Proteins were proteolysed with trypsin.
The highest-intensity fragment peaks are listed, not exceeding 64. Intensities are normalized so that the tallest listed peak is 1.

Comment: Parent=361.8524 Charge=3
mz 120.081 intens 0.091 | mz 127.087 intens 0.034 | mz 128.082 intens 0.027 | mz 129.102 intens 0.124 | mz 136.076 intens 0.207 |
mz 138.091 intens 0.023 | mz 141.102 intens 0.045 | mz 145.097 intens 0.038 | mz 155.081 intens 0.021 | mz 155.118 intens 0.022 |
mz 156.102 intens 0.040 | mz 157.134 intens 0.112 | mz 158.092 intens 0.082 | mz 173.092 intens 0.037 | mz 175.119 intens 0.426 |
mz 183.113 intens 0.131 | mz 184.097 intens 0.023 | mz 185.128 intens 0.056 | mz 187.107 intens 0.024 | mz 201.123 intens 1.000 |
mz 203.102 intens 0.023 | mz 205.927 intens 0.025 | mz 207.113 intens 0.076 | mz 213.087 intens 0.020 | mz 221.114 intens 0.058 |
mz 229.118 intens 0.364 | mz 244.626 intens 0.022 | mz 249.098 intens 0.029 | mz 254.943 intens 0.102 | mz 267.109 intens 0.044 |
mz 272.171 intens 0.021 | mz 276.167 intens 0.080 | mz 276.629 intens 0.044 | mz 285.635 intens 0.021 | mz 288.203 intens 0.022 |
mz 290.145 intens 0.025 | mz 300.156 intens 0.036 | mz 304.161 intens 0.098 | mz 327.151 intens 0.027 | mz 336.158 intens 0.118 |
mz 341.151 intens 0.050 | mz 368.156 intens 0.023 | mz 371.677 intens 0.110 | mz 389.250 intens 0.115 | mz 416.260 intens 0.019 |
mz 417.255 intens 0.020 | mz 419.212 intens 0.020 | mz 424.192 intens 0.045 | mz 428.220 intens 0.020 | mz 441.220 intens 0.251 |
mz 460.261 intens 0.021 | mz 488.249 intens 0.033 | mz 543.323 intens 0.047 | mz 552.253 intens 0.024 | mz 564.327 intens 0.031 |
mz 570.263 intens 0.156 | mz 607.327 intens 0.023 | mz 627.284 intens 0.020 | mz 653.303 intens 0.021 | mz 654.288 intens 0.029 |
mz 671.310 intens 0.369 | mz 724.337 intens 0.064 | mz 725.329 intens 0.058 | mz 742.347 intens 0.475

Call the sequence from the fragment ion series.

Precursor m/z = 361.8524, charge = 3+, neutral mass = 1082.535 Da.

Start at 19.018 (water plus a proton) and follow the y series from the C-terminus:
y1 175.119: +156.101 = R
y2 304.161: +129.042 = E
y3 441.220: +137.059 = H
y4 570.263: +129.043 = E
y5 671.310: +101.047 = T
y6 742.347: +71.037 = A
Between the last y ion and the whole peptide (MH+): 341.20 = a gap, not read here

Combined: [341.20]ATEHER. These steps give only the mass of each gap.

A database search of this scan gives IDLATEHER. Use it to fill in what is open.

341.20 = IDL (calculated 341.195)
Total: 1082.536 Da calculated, 1082.535 Da from the precursor.

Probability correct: 99%
Fragment assignments: 175.12 (y1 +R); 304.16 (y2 +E); 441.22 (y3 +H); 221.11 (y3^2); 570.26 (y4 +E); 285.64 (y4^2); 671.31 (y5 +T); 336.16 (y5^2); 742.35 (y6 +A); 371.68 (y6^2); 428.22 (y7^2 +L); 229.12 (b2 +ID); 158.09 (y1-NH3); 424.19 (y3-NH3); 552.25 (y4-H2O); 276.63 (y4-H2O^2); 653.30 (y5-H2O); 654.29 (y5-NH3); 327.15 (y5-H2O^2); 724.34 (y6-H2O); 419.21 (y7-H2O^2); 201.12 (a2); 145.10 (internal-AT-CO); 155.08 (internal-AT-H2O); 157.13 (internal-LA-CO); 173.09 (internal-AT); 185.13 (internal-LA); 249.10 (internal-EH-H2O); 267.11 (internal-EH); 300.16 (internal-DLA); 368.16 (internal-TEH)